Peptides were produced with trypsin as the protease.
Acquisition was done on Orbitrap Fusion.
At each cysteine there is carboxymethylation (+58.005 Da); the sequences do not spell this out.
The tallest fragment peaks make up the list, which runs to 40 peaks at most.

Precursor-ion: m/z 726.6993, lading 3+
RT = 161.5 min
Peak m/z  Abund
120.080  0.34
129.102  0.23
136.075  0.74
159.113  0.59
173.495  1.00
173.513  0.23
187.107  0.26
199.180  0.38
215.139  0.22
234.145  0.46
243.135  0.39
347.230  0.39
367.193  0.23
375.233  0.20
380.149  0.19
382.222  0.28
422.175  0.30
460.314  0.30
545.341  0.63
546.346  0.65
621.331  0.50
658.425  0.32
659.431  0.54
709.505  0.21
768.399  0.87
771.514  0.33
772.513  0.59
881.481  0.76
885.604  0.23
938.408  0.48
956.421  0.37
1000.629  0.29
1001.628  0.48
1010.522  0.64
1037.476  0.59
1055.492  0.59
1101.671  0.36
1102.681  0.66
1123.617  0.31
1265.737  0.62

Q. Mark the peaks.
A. 768.40 y6; 881.48 y7; 1010.52 y8; 1037.48 b10-H2O; 1055.49 b10; 621.33 y5; 938.41 b9-H2O; 234.15 y2; 347.23 y3; 199.18 a2; 956.42 b9; 120.08 imm F; 1123.62 y9; 460.31 y4; 422.18 internal LFC; 129.10 y1-H2O

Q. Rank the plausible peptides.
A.
1. ILACHGTDSVLELFCILSK (secure, 99%)
Probably mixed in: SVYTDILIGLLSR, charge 2, m/z 725.42; its peaks: 187.11 b2; 375.23 y3; 545.34 y5; 658.43 y6; 771.51 y7